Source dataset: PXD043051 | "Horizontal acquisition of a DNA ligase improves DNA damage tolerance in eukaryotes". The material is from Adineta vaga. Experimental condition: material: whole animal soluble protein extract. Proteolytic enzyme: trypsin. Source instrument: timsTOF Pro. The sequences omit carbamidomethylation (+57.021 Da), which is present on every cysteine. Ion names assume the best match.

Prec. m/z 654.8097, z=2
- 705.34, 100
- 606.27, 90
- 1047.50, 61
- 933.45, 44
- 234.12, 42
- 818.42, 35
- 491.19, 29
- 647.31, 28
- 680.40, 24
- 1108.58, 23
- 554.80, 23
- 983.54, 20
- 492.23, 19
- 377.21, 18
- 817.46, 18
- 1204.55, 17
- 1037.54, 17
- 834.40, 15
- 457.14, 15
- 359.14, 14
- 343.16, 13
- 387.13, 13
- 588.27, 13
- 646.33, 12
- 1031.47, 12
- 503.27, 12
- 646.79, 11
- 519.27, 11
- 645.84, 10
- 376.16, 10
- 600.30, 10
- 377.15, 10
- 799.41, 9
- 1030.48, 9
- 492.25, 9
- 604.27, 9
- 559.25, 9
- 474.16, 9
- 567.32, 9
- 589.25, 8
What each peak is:
- 705.34: y6
- 818.42: y7 +I
- 376.16: b3 +KCS
- 491.19: b4 +D
- 604.27: b5 +I
- 933.45: b8 +SIE
- 1047.50: b9 +N
- 600.30: y5-H2O
- 359.14: b3-NH3
- 474.16: b4-NH3
Peptide matches:
#1 KCSDISIENDK - almost certain, 98%
Modifications: only the fixed ones | Molecular formula: C52H89N15O22S | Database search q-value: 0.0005 | Neutral mass: 1307.605 Da